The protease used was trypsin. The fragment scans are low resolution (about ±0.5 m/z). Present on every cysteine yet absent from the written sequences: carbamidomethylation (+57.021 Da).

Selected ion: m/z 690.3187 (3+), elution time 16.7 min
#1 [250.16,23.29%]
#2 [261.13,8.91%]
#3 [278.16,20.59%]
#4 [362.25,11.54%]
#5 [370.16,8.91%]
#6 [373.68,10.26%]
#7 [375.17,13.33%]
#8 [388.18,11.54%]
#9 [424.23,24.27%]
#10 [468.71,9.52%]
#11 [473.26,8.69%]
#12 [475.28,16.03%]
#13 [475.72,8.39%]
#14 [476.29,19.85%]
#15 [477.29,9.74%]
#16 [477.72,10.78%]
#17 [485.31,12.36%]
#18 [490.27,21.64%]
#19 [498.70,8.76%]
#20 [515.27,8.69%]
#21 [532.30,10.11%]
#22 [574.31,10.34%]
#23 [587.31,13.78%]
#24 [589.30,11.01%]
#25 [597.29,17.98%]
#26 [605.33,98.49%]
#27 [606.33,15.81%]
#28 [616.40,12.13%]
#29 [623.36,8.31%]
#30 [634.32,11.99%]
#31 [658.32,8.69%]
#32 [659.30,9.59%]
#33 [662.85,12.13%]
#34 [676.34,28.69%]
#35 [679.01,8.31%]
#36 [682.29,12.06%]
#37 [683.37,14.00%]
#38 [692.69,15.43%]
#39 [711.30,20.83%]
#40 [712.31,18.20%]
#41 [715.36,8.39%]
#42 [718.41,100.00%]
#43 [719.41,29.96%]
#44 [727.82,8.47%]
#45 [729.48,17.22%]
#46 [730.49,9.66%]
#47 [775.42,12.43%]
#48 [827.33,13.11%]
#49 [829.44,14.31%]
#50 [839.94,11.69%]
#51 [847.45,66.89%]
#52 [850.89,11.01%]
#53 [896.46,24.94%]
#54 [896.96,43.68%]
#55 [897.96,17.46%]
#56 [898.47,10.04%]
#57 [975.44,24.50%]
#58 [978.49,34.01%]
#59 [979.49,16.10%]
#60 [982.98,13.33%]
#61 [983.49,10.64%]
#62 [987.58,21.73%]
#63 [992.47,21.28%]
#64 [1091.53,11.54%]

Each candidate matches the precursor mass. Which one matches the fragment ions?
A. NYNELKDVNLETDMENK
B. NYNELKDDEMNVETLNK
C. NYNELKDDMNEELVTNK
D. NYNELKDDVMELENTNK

Answer: D, NYNELKDDVMELENTNK. The b and y ion matches total 8 for A, 8 for B, 10 for C and 14 for D.

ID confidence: almost certain
Peaks accounted for: a2 = 250.16, y2 or b2-NH3 = 261.13, b2 = 278.16, y3 = 362.25, b3-NH3 = 375.17, y7²⁺ = 424.23, y4 = 476.29, y5-H2O = 587.31, y5 = 605.33, y5 iso1 = 606.33, b5 = 634.32, b11²⁺ = 676.34, y6 = 718.41, y6 iso1 = 719.41, y7-H2O = 829.44, y7 = 847.45, y8 = 978.49, y8 iso1 = 979.49, b8 = 992.47, b9 = 1091.53